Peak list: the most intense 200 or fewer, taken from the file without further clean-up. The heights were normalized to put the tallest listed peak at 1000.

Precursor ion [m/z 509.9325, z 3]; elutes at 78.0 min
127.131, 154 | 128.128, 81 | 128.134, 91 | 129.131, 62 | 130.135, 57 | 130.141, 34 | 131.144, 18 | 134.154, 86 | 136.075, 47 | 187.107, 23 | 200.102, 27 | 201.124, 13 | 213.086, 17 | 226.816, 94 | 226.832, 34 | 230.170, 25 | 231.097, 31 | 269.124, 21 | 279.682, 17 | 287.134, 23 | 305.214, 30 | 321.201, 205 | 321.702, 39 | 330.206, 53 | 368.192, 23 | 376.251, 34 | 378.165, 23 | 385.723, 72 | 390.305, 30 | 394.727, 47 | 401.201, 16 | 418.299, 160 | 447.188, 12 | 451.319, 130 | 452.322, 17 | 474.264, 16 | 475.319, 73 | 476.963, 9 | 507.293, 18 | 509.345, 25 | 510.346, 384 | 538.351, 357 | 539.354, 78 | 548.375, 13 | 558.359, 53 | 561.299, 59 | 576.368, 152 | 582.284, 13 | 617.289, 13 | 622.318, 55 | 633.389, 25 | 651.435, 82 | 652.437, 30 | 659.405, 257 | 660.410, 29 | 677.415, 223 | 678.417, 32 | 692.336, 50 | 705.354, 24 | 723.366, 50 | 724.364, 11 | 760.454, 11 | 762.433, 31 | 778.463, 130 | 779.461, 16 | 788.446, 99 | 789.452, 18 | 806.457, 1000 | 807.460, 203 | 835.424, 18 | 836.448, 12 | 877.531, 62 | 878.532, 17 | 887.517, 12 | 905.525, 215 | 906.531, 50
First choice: (tmtpro)-AMDTLMSLGER
ID confidence: very likely, 90%
Molecular formula: C57[13C]7H111N15[15N]2O21S2; Calculated monoisotopic mass: 1526.7757 Da; Error: -0.0 ppm; Explained intensity: 16%; Taxon: Bdellovibrio bacteriovorus
Peak identities: 127.131 = reporter, 128.134 = reporter, 134.154 = reporter, 128.128 = reporter, 129.131 = reporter, 561.299 = y5, 130.135 = reporter, 622.318 = b3, 692.336 = y6, 723.366 = b4, 130.141 = reporter, 376.251 = b1, 305.214 = cleaved tag, 705.354 = b4-H2O, 287.134 = y2-NH3, 131.144 = reporter, 507.293 = b2, 474.264 = y4, 836.448 = b5, 724.364 = b4 13C

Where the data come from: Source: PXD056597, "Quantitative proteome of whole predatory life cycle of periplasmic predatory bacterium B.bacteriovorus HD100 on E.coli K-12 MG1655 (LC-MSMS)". Organism(s): Bdellovibrio bacteriovorus HD100. Recorded for this sample: strain: HD100 and K-12 MG1655; material: cell pellet; genotype: wild type; medium: Ca/HEPES buffer. The digestion used trypsin. Measured on Orbitrap Fusion Lumos.